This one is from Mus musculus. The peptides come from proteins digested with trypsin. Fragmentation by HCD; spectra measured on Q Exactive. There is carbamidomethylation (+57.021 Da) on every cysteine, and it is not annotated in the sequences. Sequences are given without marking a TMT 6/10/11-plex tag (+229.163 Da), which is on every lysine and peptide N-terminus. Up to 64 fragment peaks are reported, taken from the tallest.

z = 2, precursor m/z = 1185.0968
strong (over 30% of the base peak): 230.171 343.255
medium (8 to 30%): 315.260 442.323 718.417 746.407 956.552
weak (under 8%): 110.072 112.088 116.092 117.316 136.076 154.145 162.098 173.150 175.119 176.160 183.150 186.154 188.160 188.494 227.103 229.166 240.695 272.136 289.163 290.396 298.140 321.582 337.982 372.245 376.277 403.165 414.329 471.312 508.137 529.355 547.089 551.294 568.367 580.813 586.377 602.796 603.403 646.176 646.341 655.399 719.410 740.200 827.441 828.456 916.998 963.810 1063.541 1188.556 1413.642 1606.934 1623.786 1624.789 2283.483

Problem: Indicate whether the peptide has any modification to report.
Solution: The answer is no.

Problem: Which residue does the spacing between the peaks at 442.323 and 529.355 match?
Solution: The match is serine (S): gap 87.032, residue mass 87.032.

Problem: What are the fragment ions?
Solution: y_1+ (175.119), y_2+ (289.163), y_4+ (551.294), y_6+ (827.441), y_11+ (1413.642), y_13+ (1623.786), b_1+ (343.255), b_2+ (442.323), b_3+ (529.355), b_4+ (586.377), b_5+ (746.407), b_7+ (956.552), y_2-NH3+ (272.136), b_4-H2O+ (568.367), a_1+ (315.260), a_2+ (414.329), a_5+ (718.417), int(PE) (227.103), int(PEA) (298.140), int(CEL) (403.165), immonium R-NH3 (112.088), immonium Y (136.076), whole tag (230.171), y_13+ iso1 (1624.789)

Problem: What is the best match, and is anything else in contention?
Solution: IVSGCPLPEACELYYVNR (confidence 0.99)